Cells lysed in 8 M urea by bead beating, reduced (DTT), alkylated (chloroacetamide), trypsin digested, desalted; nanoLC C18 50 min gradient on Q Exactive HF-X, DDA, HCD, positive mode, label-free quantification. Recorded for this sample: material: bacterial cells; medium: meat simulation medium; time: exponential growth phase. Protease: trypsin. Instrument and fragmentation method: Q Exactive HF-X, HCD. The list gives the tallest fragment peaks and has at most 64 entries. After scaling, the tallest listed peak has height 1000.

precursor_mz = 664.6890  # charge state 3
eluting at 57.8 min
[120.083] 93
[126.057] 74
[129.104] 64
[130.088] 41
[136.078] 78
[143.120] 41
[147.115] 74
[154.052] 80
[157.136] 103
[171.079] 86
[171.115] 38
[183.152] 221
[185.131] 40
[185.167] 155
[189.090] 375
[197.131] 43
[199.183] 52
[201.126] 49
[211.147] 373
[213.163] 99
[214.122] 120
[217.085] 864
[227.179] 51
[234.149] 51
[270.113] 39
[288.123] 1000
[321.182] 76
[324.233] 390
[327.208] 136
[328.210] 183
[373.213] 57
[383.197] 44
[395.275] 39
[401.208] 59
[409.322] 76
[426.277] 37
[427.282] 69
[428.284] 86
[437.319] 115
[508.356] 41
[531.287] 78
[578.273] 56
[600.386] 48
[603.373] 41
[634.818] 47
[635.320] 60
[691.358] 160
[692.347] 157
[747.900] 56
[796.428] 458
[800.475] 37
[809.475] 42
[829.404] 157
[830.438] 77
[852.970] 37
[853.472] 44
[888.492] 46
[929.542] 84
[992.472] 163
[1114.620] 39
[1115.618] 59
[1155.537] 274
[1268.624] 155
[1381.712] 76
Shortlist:
1. SEALPLLIYYHGWQSSK (prob. 0.99)
Mods: none
Formula: C94H138N22O26
Calculated mass: 1991.0153 Da
Error: +15.0 ppm
Explained intensity: 75%
Cleavages seen: 14 of 16
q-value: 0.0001
Order taken from the database: S1-E2, W13-Q14
Ions assigned:
| m/z | ion |
|---|---|
| 129.104 | y1-18 |
| 130.088 | y1-17 |
| 136.078 | immonium Y |
| 147.115 | y1 |
| 157.136 | int. AL-28 |
| 183.152 | int. LP-28 |
| 185.131 | int. AL |
| 189.090 | a2 |
| 199.183 | int. LL-28 |
| 211.147 | int. LP |
| 217.085 | b2 |
| 227.179 | int. LL |
| 234.149 | y2 |
| 270.113 | b3-18 |
| 288.123 | b3 |
| 321.182 | y3 |
| 324.233 | int. LPL |
| 373.213 | a4 |
| 383.197 | b4-18 |
| 401.208 | b4 |
| 437.319 | int. LPLL |
| 578.273 | y9^2 |
| 600.386 | int. PLLIY |
| 634.818 | y10^2 |
| 635.320 | y5 |
| 691.358 | y11^2 |
| 692.347 | y6 |
| 747.900 | y12^2 |
| 796.428 | y13^2 |
| 829.404 | y7 |
| 852.970 | y14^2 |
| 853.472 | y14^2 M+1 |
| 888.492 | y15^2 |
| 992.472 | y8 |
| 1155.537 | y9 |
| 1268.624 | y10 |
| 1381.712 | y11 |